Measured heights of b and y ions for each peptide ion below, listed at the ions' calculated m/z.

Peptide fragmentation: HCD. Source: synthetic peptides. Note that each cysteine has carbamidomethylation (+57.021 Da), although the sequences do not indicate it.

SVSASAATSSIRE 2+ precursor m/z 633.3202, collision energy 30
187.108/690 b2,
274.140/220 b3,
304.162/40 y2,
345.177/140 b4,
432.209/30 b5,
503.246/40 b6,
504.278/130 y4,
540.270/60 y11(2+),
591.310/370 y5,
692.357/350 y6,
763.394/670 y7,
834.432/500 y8,
921.464/1000 y9,
992.501/230 y10,
1079.533/750 y11

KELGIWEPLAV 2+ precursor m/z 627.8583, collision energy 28
118.086/230 y1,
189.123/610 y2,
258.145/40 b2,
302.207/30 y3,
364.211/30 b6(2+),
371.229/70 b3,
399.260/490 y4,
428.250/40 b4,
428.732/130 b7(2+),
477.258/380 b8(2+),
528.303/60 y5,
533.800/60 b9(2+),
541.334/370 b5,
569.319/80 b10(2+),
714.382/40 y6,
727.414/220 b6,
856.456/1000 b7,
953.509/70 b8,
1066.593/710 b9,
1137.630/240 b10

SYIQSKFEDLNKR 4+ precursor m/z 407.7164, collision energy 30
175.119/548 y1,
209.132/32 y3(2+),
251.103/194 b2,
265.674/242 y4(2+),
303.214/258 y2,
323.188/113 y5(2+),
387.709/48 y6(2+),
417.257/371 y3,
422.226/48 y10(3+),
459.921/323 y11(3+),
461.243/258 y7(2+),
492.245/32 b4,
514.275/65 y12(3+),
525.291/242 y8(2+),
530.341/306 y4,
568.807/1000 y9(2+),
632.836/581 y10(2+),
645.368/355 y5,
689.378/97 y11(2+),
774.410/403 y6,
921.479/581 y7,
1049.574/48 y8,
1136.606/32 y9

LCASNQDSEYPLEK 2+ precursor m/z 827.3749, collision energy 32
147.113/70 y1,
274.122/420 b2,
276.155/160 y2,
345.159/130 b3,
389.239/50 y3,
432.191/30 b4,
486.292/1000 y4,
546.234/40 b5,
649.356/230 y5,
674.293/20 b6,
770.833/20 y13(2+),
778.398/40 y6,
789.320/20 b7,
865.430/140 y7,
980.457/170 y8,
1108.516/70 y9,
1222.559/80 y10,
1309.591/150 y11,
1380.628/180 y12,
1540.658/10 y13

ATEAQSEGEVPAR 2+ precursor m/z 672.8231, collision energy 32
173.092/250 b2,
175.119/100 y1,
246.156/20 y2,
302.135/260 b3,
343.209/810 y3,
373.172/170 b4,
442.277/270 y4,
486.741/20 y9(2+),
501.230/50 b5,
571.320/70 y5,
588.262/30 b6,
628.341/560 y6,
717.305/10 b7,
757.384/330 y7,
844.416/1000 y8,
903.369/20 b9,
972.474/460 y9,
1043.512/360 y10,
1172.554/140 y11

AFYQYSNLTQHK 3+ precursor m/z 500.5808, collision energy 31
147.113/110 y1,
219.113/370 b2,
284.172/340 y2,
313.685/20 y5(2+),
370.706/60 y6(2+),
382.176/40 b3,
412.230/90 y3,
414.222/110 y7(2+),
495.754/300 y8(2+),
510.235/40 b4,
513.278/490 y4,
559.783/150 y9(2+),
626.362/210 y5,
641.315/410 y10(2+),
673.298/20 b5,
714.849/30 y11(2+),
740.405/250 y6,
827.437/590 y7,
990.500/1000 y8,
1118.559/50 y9